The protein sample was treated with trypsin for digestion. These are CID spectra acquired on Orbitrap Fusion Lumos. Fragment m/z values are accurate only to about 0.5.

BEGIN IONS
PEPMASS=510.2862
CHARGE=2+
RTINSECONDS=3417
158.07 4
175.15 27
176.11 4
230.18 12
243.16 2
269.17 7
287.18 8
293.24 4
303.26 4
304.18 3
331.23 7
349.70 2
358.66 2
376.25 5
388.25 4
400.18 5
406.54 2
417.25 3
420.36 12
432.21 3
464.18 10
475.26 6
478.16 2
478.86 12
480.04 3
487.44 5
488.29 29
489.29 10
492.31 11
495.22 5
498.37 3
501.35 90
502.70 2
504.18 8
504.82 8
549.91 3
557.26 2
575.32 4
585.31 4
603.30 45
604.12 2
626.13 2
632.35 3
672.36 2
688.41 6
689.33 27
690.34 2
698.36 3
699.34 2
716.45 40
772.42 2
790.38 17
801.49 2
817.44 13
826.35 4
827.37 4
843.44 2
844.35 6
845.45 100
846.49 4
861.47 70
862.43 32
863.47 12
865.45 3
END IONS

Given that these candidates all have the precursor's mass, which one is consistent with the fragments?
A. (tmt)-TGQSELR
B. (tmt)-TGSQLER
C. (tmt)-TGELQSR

Option B. In terms of matched b and y ions, the counts are 9 for A, 11 for B and 6 for C.

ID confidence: firm
Peak labels:
845.45,b6
501.35,precursor-H2O 2+
603.30,b4
716.45,b5
175.15,y1
689.33,y6
817.44,a6
287.18,y2-NH3
331.23,b1
475.26,b3
688.41,a5
400.18,y3-NH3
585.31,b4-H2O
158.07,y1-NH3
846.49,b6 isotope
303.26,a1
388.25,b2
575.32,a4
304.18,y2
417.25,y3
632.35,y5
698.36,b5-H2O
604.12,b4 isotope
672.36,y6-NH3
690.34,y6 isotope